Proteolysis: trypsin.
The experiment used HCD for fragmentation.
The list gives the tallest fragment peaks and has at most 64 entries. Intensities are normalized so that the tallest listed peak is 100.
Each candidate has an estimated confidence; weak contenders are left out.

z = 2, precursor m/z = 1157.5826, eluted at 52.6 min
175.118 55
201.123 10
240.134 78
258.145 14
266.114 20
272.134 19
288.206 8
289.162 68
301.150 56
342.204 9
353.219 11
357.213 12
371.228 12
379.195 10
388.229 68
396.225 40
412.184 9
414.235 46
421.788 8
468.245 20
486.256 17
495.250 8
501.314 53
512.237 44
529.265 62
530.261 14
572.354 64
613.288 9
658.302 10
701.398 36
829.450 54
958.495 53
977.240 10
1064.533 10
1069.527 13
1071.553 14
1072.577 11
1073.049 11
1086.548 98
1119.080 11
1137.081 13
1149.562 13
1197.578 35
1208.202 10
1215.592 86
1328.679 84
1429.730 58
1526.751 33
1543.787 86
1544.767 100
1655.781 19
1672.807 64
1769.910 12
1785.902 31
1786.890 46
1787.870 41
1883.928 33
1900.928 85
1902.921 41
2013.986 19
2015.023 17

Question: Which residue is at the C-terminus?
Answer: That is arginine (R).

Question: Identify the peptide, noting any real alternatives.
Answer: [Carbamyl]-EKIDLENTLEQEQEALVNR [99%]

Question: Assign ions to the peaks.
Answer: 1086.55 = y9, 1543.79 = y13, 1215.59 = y10, 1900.93 = y16, 1328.68 = y11, 289.16 = y2, 388.23 = y3, 1672.81 = y14, 572.35 = y5, 529.27 = b4, 1429.73 = y12, 301.15 = b2, 175.12 = y1, 829.45 = y7, 501.31 = y4, 958.50 = y8, 1786.89 = y15 iso1, 414.24 = b3, 512.24 = b4-NH3, 396.23 = b3-H2O, 701.40 = y6, 1197.58 = y10-H2O, 1526.75 = y13-NH3, 1883.93 = y16-NH3, 1785.90 = y15, 272.13 = y2-NH3, 1655.78 = y14-NH3, 2013.99 = y17, 1071.55 = y18^2, 1069.53 = y9-NH3, 357.21 = KID internal, 342.20 = IDL internal